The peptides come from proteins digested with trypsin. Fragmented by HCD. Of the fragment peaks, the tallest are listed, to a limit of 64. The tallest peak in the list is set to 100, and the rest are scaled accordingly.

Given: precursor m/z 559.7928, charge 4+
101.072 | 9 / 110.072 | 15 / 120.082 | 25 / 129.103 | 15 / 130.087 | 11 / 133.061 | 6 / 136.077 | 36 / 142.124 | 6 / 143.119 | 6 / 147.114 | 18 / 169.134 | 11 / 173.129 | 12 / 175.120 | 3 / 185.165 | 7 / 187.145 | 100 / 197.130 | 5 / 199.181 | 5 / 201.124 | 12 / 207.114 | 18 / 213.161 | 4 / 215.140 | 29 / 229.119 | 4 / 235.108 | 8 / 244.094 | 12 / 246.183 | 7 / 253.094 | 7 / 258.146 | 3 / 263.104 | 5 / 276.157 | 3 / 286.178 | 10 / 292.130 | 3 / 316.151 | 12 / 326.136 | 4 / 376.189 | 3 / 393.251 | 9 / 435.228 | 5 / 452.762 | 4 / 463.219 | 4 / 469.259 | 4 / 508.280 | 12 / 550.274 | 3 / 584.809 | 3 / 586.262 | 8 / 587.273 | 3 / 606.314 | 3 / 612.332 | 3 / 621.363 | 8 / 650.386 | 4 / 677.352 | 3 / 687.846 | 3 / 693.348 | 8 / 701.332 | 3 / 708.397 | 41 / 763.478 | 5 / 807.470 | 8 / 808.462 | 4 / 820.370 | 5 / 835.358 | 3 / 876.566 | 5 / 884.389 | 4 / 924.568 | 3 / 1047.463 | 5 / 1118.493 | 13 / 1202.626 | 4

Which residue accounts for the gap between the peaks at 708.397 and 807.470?
A gap of 99.073 fits valine (V), residue mass 99.068.

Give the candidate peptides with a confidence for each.
#1 TIAYGYIHDPSGGPVSLDFVK (confidence 0.99)

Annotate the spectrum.
imm(H) (110.072), imm(F) (120.082), y1-H2O (129.103), y1-NH3 (130.087), imm(Y) (136.077), y1 (147.114), int. SL-CO (173.129), a2 (187.145), y3^2 (197.130), int. SL (201.124), int. AY-CO (207.114), b2 (215.140), int. LD (229.119), int. AY (235.108), y2 (246.183), int. HD (253.094), int. DF (263.104), b3 (286.178), int. AYG (292.130), int. SLD (316.151), int. LDF (376.189), y3 (393.251), y8^2 (452.762), int. SLDF (463.219), y4 (508.280), y5 (621.363), y6 (708.397), y7 (807.470)

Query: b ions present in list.
b2 and b3.